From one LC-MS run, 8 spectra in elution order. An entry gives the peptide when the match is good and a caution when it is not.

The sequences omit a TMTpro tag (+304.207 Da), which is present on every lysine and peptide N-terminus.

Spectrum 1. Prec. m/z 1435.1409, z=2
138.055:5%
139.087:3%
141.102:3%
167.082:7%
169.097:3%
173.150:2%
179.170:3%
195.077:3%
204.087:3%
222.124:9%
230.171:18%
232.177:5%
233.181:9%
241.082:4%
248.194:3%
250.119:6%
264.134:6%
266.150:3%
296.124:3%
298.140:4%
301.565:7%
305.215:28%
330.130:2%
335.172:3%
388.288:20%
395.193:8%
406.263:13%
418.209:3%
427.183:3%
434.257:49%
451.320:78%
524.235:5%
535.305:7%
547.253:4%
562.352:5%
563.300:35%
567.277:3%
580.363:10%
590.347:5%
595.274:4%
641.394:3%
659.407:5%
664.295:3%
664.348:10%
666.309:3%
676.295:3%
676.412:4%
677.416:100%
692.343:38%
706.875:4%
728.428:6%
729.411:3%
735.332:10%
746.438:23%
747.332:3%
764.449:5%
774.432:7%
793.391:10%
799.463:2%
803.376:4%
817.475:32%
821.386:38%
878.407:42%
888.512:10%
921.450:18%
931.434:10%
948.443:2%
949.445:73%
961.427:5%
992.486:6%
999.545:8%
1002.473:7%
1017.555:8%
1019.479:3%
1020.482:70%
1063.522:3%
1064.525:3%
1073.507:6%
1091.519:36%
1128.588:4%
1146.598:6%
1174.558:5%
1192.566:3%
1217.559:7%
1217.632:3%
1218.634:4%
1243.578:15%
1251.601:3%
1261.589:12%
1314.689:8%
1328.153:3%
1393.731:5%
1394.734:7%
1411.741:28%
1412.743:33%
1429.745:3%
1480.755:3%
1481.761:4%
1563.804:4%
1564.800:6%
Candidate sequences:
1. EEEEGAAATS(ph)PPAEEAAS(ph)PEK as its M+1 isotope, probability 0.98
PTMs: phosphorylation on S10 and phosphorylation on S18
Intensity explained: 77%
Bonds covered: 12 of 20
Protein: Neurofilament heavy polypeptide (Nefh, P19246)
Position in protein: 491-511
Identified fragments:
y1: 451.320
y2: 580.363
y3: 677.416
b1: 434.257
b2: 563.300
b3: 692.343
b4: 821.386
b5: 878.407
b6: 949.445
b7: 1020.482
b8: 1091.519
b9: 1192.566
y2-H2O: 562.352
y3-H2O: 659.407
y4-H3PO4: 746.438
y5-H3PO4: 817.475
y6-H3PO4: 888.512
y7-H3PO4: 1017.555
y8-H3PO4: 1146.598
y9-H3PO4: 1217.632
y10-H3PO4: 1314.689
y11-H3PO4: 1411.741
b4-H2O: 803.376
b6-H2O: 931.434
b7-H2O: 1002.473
b8-H2O: 1073.507
b9-H2O: 1174.558
b10-H3PO4: 1261.589
a1: 406.263
a2: 535.305
a3: 664.348
a4: 793.391
a6: 921.450
a7: 992.486
a8: 1063.522
int. PA-CO: 141.102
int. PA: 169.097
int. PPA: 266.150
int. PAE: 298.140
int. AEE: 330.130
int. PPAE: 395.193
int. PAEE: 427.183
int. PPAEE: 524.235
int. PPAEEA: 595.274
cleaved tag: 305.215
a8 isotope: 1064.525
y9-H3PO4 isotope: 1218.634
y11-H3PO4 isotope: 1412.743

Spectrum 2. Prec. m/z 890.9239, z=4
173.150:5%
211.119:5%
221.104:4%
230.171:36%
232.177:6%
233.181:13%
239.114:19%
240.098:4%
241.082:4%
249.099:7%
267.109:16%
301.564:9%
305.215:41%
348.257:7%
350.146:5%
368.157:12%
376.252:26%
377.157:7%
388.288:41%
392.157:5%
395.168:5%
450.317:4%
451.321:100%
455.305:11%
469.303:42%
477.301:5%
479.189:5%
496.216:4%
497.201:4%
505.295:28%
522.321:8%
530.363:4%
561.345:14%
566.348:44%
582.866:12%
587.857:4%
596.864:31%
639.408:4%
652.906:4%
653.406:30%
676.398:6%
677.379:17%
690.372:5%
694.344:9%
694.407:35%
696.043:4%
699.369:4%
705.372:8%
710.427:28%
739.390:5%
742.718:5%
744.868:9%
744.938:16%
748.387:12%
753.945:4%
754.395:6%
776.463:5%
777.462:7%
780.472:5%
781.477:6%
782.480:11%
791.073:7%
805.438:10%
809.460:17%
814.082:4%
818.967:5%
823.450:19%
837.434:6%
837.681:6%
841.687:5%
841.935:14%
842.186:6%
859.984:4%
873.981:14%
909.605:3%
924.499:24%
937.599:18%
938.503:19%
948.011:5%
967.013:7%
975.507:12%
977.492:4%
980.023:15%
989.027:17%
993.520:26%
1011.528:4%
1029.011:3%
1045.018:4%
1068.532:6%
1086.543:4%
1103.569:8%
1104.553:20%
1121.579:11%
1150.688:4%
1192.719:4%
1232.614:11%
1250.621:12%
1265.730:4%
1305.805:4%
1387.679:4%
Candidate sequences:
1. AEKPSALNS(ph)EEETHEQS(ph)TEQDK as its M+1 isotope, probability 0.95
PTMs: phosphorylation on S9 and phosphorylation on S17
Intensity explained: 65%
Bonds covered: 12 of 21
Protein: SPARC-like protein 1 (Sparcl1, P70663)
Position in protein: 62-83
Identified fragments:
y1: 451.321
y2: 566.348
y3: 694.407
y4: 823.450
y5: 924.499
b1: 376.252
b2: 505.295
b3: 937.599
b3^2: 469.303
b5^2: 561.345
b6: 1192.719
b6^2: 596.864
b7: 1305.805
b7^2: 653.406
b8^2: 710.427
y3-H2O: 676.398
y3-NH3: 677.379
y4-H2O: 805.438
y6-H3PO4: 993.520
y7-H3PO4: 1121.579
y8-H3PO4: 1250.621
y9-H3PO4: 1387.679
y9-H3PO4^2: 694.344
y10-H3PO4^2: 744.868
b6-H2O^2: 587.857
b9-H3PO4^2: 744.938
b10-H3PO4^2: 809.460
b11-H3PO4^2: 873.981
b12-H3PO4^2: 938.503
b13-H3PO4^2: 989.027
b13-H2O^2: 1029.011
a1: 348.257
a2: 477.301
a3: 909.605
int. TH-CO: 211.119
int. TH-H2O: 221.104
int. TH: 239.114
int. HE-H2O: 249.099
int. HE: 267.109
int. ETH-H2O: 350.146
int. ETH: 368.157
int. HEQ-H2O: 377.157
int. HEQ: 395.168
int. THEQ: 496.216
int. EETH: 497.201
int. KP: 530.363
cleaved tag: 305.215

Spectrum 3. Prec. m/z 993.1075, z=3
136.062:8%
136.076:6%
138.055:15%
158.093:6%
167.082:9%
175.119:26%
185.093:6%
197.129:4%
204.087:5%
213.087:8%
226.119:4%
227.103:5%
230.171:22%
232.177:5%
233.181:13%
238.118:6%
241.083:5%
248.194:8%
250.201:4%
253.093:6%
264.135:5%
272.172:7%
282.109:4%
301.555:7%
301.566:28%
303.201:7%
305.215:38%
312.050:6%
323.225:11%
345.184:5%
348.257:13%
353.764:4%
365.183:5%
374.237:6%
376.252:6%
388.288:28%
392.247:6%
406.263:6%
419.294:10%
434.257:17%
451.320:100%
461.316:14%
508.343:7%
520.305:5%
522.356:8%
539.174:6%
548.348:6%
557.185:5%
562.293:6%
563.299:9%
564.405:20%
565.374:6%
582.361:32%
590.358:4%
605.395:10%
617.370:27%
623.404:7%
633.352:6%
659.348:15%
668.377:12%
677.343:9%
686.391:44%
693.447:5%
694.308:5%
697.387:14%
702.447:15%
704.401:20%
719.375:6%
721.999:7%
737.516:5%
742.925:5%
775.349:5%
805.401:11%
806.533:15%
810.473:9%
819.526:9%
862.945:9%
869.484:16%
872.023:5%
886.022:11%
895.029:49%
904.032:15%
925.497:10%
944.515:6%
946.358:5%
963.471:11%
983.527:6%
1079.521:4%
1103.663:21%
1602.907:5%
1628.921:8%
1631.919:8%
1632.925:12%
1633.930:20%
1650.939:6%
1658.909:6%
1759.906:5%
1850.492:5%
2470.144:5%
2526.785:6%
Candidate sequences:
1. EENQTGPT(ph)TT(ph)PSDTQDLDMK as its M+1 isotope, probability 0.20
2. EENQTGPTT(ph)T(ph)PSDTQDLDMK as its M+1 isotope, probability 0.20
3. EENQTGPTTT(ph)PS(ph)DTQDLDMK as its M+1 isotope, probability 0.15
4. EENQTGPTTT(ph)PSDT(ph)QDLDMK as its M+1 isotope, probability 0.10
Same sequence; the site is what is uncertain.
Identified fragments, taking the likeliest candidate:
y1: 451.320
y2: 582.361
y3: 697.387
y4: 810.473
y5: 925.497
b1: 434.257
b2: 563.299
b3: 677.343
b4: 805.401
b6: 963.471
a1: 406.263
cleaved tag: 305.215

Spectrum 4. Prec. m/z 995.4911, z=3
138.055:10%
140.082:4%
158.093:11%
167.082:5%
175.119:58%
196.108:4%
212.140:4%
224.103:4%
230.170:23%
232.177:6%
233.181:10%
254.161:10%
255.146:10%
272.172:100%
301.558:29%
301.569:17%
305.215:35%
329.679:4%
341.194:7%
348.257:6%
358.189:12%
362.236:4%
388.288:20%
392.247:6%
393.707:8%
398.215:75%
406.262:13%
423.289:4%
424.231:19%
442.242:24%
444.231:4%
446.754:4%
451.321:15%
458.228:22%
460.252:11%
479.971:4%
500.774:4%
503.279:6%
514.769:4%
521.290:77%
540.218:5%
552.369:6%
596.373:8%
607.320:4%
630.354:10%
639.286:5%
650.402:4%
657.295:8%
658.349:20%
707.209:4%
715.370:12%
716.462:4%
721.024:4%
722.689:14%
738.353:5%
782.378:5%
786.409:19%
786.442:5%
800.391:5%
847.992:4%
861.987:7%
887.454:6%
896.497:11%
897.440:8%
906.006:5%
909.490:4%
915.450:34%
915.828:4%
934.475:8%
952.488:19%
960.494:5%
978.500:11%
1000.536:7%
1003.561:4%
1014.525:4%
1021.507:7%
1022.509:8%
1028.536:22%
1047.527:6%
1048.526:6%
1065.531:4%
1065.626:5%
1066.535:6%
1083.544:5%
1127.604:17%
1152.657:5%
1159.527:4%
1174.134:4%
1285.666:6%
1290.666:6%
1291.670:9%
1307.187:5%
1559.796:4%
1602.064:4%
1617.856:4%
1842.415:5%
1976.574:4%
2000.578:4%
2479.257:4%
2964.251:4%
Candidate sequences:
1. TDHGAEIVYKS(ph)PVVSGDTS(ph)PR as its M+1 isotope, probability 0.95
PTMs: phosphorylation on S11 and phosphorylation on S19
Intensity explained: 53%
Bonds covered: 13 of 20
Protein: Microtubule-associated protein tau (Mapt, P10637)
Position in protein: 678-698
Identified fragments:
y1: 175.119
y2: 272.172
y4: 540.218
b1: 406.262
b2: 521.290
b3: 658.349
b3^2: 329.679
b4: 715.370
b4^2: 358.189
b5: 786.409
b5^2: 393.707
b6: 915.450
b6^2: 458.228
b7: 1028.536
b7^2: 514.769
b8: 1127.604
b9: 1290.666
b10^2: 861.987
y1-NH3: 158.093
y2-H2O: 254.161
y2-NH3: 255.146
y3-H3PO4: 341.194
y4-H3PO4: 442.242
y8-H3PO4: 800.391
b2-H2O: 503.279
b6-H2O: 897.440
b11-H3PO4^2: 896.497
a3: 630.354
a6: 887.454
a7: 1000.536
int. YK: 596.373
cleaved tag: 305.215
b9 isotope: 1291.670

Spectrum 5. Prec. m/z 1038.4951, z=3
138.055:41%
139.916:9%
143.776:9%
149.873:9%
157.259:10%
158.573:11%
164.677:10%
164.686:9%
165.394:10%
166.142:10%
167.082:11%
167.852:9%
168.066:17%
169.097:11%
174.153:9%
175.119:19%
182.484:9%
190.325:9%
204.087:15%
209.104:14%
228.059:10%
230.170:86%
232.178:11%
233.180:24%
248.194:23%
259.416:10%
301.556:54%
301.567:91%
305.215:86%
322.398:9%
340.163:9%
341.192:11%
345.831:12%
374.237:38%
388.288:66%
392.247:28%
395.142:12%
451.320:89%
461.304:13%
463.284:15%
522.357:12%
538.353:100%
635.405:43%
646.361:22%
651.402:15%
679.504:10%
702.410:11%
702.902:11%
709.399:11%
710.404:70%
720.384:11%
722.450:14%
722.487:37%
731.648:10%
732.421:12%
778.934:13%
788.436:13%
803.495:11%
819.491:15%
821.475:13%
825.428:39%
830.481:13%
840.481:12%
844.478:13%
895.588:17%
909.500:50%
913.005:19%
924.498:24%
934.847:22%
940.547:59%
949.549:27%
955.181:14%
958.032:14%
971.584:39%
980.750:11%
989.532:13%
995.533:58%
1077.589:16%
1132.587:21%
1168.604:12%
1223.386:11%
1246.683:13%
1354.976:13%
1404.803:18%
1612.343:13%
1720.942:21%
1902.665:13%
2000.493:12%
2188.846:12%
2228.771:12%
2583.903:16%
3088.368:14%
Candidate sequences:
1. SAKS(ph)EES(ph)LTS(ph)LHAVDGDSK, probability 0.35
2. SAKS(ph)EESLT(ph)S(ph)LHAVDGDSK, probability 0.25
3. SAKS(ph)EES(ph)LT(ph)SLHAVDGDSK, probability 0.20
4. SAKSEES(ph)LT(ph)S(ph)LHAVDGDSK, probability 0.15
Same sequence; the site is what is uncertain.
Protein: Rho GTPase-activating protein 32 (Arhgap32, Q811P8)
Position in protein: 703-721
Identified fragments, taking the likeliest candidate:
y1: 451.320
y2: 538.353
y4: 710.404
y5: 825.428
y6: 924.498
y7: 995.533
y8: 1132.587
b1: 392.247
b2: 463.284
b3: 895.588
cleaved tag: 305.215

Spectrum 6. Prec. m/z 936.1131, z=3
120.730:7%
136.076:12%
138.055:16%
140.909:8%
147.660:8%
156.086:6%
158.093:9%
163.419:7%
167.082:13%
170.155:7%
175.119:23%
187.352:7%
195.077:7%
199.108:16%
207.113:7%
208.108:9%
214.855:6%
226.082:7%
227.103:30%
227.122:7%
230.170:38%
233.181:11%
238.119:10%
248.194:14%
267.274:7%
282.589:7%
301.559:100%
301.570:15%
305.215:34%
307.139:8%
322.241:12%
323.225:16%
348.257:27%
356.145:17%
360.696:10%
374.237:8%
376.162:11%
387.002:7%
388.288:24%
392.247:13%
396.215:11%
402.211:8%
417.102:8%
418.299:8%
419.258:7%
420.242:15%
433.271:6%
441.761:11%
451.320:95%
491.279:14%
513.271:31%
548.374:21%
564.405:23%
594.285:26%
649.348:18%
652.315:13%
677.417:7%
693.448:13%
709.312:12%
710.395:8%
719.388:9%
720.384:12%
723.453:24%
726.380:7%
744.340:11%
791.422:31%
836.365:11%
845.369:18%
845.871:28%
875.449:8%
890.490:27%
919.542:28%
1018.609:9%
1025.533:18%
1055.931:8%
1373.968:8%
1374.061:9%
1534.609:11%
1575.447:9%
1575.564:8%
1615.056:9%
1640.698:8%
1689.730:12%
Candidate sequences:
1. ADTQAVS(ph)S(ph)PASLATGSVSPSTHLR as its M+2 isotope, probability 0.15
2. ADTQAVSS(ph)PASLATGSVS(ph)PSTHLR as its M+2 isotope, probability 0.10
3. ADTQAVSS(ph)PAS(ph)LATGSVSPSTHLR as its M+2 isotope, probability 0.10
4. ADTQAVSSPASLATGS(ph)VS(ph)PSTHLR as its M+2 isotope, probability 0.10
Same sequence; the site is what is uncertain.
Identified fragments, taking the likeliest candidate:
y1: 175.119
y6: 710.395
b2: 491.279
b4: 720.384
b5: 791.422
b6: 890.490
y1-NH3: 158.093
a1: 348.257
cleaved tag: 305.215

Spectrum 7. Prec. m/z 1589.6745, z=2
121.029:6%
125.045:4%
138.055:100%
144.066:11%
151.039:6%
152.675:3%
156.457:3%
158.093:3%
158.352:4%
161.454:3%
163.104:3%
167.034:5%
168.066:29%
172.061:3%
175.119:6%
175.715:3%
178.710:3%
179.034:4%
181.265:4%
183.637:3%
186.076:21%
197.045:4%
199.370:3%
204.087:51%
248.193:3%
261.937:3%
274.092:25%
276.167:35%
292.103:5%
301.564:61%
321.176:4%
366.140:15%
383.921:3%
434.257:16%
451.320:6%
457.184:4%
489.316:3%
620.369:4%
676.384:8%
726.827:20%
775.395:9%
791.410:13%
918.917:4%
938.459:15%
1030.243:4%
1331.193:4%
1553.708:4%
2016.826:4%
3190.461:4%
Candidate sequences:
1. EIEDLS(ph)QSQS(ph)PESETDYPVSTDTR as its M+1 isotope, probability 0.20
2. EIEDLSQSQS(ph)PES(ph)ETDYPVSTDTR as its M+1 isotope, probability 0.10
3. EIEDLSQSQS(ph)PESET(ph)DYPVSTDTR as its M+1 isotope, probability 0.10
4. EIEDLS(ph)QSQSPES(ph)ETDYPVSTDTR as its M+1 isotope, probability 0.10
Same sequence; the site is what is uncertain.
Identified fragments, taking the likeliest candidate:
y1: 175.119
y2: 276.167
y7: 775.395
y8: 938.459
b1: 434.257
b3: 676.384
b4: 791.410
y1-NH3: 158.093

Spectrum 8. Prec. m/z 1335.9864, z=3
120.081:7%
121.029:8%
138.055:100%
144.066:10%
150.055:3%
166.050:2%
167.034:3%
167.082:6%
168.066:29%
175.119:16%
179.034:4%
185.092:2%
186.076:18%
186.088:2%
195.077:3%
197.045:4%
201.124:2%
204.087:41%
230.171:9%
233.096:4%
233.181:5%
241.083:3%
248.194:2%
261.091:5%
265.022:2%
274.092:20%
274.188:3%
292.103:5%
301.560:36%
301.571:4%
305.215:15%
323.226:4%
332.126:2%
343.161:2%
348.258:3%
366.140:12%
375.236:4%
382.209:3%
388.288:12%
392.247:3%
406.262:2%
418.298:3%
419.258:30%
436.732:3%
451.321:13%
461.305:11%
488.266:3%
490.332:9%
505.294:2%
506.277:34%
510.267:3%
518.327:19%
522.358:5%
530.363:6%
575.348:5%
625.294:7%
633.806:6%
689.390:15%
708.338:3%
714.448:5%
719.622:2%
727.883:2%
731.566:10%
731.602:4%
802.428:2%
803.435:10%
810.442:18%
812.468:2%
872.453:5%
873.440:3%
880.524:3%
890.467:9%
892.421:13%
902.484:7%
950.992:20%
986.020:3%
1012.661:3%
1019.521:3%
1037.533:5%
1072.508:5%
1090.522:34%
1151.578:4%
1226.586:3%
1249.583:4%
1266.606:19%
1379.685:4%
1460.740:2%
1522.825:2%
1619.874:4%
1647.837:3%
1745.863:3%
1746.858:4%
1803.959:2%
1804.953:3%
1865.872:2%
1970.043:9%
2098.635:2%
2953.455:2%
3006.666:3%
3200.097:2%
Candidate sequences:
1. NVGNNSFNDIMEANLPS(ph)PSPKPTPSSDMTVR as its M+1 isotope, probability 0.95
PTMs: phosphorylation on S17
Intensity explained: 40%
Bonds covered: 20 of 30
Protein: Arf-GAP with SH3 domain, ANK repeat and PH domain-containing protein 1 (Asap1, Q9QWY8)
Position in protein: 524-554
Identified fragments:
y1: 175.119
y2: 274.188
y3: 375.236
y4: 506.277
y6: 708.338
y8: 892.421
y10: 1090.522
y11: 1522.825
y12: 1619.874
y12^2: 810.442
y14: 1803.959
y14^2: 902.484
b1: 419.258
b2: 518.327
b3: 575.348
b4: 689.390
b5: 803.435
b6: 890.467
b7: 1037.533
b8: 1151.578
b9: 1266.606
b10: 1379.685
y4-H2O: 488.266
y10-H2O: 1072.508
y16-H3PO4: 1970.043
b6-H2O: 872.453
b6-NH3: 873.440
b7-H2O: 1019.521
b9-NH3: 1249.583
a2: 490.332
int. MEA: 332.126
int. NDI: 343.161
int. PSPK: 714.448
imm. F: 120.081
cleaved tag: 305.215
y14 isotope: 1804.953

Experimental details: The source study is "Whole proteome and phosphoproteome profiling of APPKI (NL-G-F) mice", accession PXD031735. The biological source of the sample is Mus musculus. The sample: material: brain. The digest was prepared with trypsin. Acquired on Q Exactive HF with HCD.